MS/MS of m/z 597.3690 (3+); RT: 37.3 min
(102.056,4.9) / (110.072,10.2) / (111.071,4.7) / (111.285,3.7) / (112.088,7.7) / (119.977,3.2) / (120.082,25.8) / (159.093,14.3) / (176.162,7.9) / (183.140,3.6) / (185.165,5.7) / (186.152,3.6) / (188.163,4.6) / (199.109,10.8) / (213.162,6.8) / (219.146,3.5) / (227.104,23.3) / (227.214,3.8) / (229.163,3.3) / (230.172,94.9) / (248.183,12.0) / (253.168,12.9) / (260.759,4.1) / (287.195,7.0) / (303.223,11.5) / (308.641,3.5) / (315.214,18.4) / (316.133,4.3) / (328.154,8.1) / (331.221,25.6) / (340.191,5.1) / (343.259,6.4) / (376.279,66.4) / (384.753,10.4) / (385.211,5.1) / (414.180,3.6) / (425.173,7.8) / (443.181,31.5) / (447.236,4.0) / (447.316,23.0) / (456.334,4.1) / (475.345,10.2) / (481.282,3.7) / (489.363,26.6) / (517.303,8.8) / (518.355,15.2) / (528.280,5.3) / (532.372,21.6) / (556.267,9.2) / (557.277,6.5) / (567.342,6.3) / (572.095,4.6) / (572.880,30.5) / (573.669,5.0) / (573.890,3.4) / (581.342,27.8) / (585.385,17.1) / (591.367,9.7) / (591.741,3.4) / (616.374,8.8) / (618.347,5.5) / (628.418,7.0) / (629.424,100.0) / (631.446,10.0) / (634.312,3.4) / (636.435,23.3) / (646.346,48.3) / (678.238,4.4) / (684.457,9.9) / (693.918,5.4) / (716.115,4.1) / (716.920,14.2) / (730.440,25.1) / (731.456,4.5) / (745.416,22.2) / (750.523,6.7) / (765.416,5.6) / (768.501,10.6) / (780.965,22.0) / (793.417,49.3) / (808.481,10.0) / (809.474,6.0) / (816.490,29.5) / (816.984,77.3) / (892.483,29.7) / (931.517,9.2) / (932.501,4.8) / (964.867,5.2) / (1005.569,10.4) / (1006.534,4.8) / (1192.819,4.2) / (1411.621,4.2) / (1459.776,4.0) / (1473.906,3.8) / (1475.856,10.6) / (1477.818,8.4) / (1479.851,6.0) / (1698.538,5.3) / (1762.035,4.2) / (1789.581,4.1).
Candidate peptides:
1) [TMT6plex]-TWEFVLRPGVK[TMT6plex] - 0.99
PTMs: a TMT 6/10/11-plex tag on the N-terminus and a TMT 6/10/11-plex tag on K11
Mass error: +10.9 ppm
Backbone bonds with an ion: 10 of 10
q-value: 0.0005
Order not fixed by the main ion series: none
Interpreted peaks: 376.279 = y_1 +K[TMT6plex] | 475.345 = y_2 +V | 532.372 = y_3 +G | 629.424 = y_4 +P | 315.214 = y_4 2+ | 572.880 = y_8 2+ | 730.440 = y_10 2+ +WE | 331.221 = b_1 +[TMT6plex]-T | 517.303 = b_2 +W | 646.346 = b_3 +E | 793.417 = b_4 +F | 892.483 = b_5 +V | 1005.569 = b_6 +L | 581.342 = b_7 2+ +R | 768.501 = y_5-NH3 | 384.753 = y_5-NH3 2+ | 303.223 = a_1 | 618.347 = a_3 | 765.416 = a_4 | 591.367 = prec-H2O 3+ | 185.165 = internal VL-CO | 213.162 = internal VL | 316.133 = internal WE | 102.056 = E immonium | 112.088 = R-NH3 immonium | 120.082 = F immonium | 159.093 = W immonium | 230.172 = cleaved tag

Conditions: Peptides were produced with trypsin as the protease. Fragmented by HCD.